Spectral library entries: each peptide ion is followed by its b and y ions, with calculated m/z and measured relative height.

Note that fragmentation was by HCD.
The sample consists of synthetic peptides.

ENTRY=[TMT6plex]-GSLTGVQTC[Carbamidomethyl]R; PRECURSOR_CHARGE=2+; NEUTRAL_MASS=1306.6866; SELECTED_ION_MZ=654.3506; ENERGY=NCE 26
# m/z	RelativeIntensity	Annotation
175.1190	100.0	y1
287.1917	23.0	b1
335.1496	18.0	y2
374.2237	30.0	b2
436.1973	20.0	y3
487.3078	57.0	b3
564.2559	14.0	y4
588.3555	52.0	b4
720.3458	41.0	y6
744.4453	96.0	b6
821.3934	67.0	y7
872.5039	94.0	b7
934.4775	33.0	y8
973.5516	39.0	b8
1021.5095	41.0	y9
1133.5823	57.0	b9

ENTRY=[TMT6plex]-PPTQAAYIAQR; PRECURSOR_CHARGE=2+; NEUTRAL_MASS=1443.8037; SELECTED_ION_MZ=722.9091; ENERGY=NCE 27
# m/z	RelativeIntensity	Annotation
175.1190	100.0	y1
303.1775	7.0	y2
327.2230	14.0	b1
374.2146	13.0	y3
487.2987	6.0	y4
525.3234	9.0	b3
653.3820	25.0	b4
792.4363	17.0	y7
795.4562	32.0	b6
958.5195	38.0	b7
1071.6036	29.0	b8
1118.5953	66.0	y10
1142.6407	22.0	b9

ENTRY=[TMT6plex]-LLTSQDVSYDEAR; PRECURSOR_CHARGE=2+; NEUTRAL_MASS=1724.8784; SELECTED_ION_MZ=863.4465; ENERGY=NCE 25
# m/z	RelativeIntensity	Annotation
175.1190	29.0	y1
246.1561	79.0	y2
343.2543	75.0	b1
375.1987	95.0	y3
456.3383	57.0	b2
490.2256	8.0	y4
557.3860	31.0	b3
644.4180	11.0	b4
653.2889	5.0	y5
740.3210	16.0	y6
772.4766	13.0	b5
839.3893	100.0	y7
887.5035	99.0	b6
954.4163	13.0	y8
986.5720	29.0	b7
1073.6040	14.0	b8
1082.4749	8.0	y9
1169.5070	26.0	y10
1236.6674	6.0	b9
1270.5546	44.0	y11
1351.6943	51.0	b10
1383.6387	47.0	y12
1480.7368	35.0	b11
1551.7739	13.0	b12

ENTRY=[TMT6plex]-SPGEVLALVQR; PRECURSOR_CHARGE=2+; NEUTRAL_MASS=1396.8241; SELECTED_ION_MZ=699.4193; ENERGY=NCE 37
# m/z	RelativeIntensity	Annotation
175.1190	33.0	y1
303.1775	6.0	y2
317.2022	76.0	b1
402.2459	5.0	y3
515.3300	5.0	y4
541.3218	4.0	y10++
586.3671	11.0	y5
600.3190	20.0	b4
798.5196	17.0	y7
812.4716	18.0	b6
883.5087	39.0	b7
927.5622	4.0	y8
984.5837	10.0	y9
996.5927	24.0	b8
1081.6365	100.0	y10
1095.6611	9.0	b9
1223.7197	8.0	b10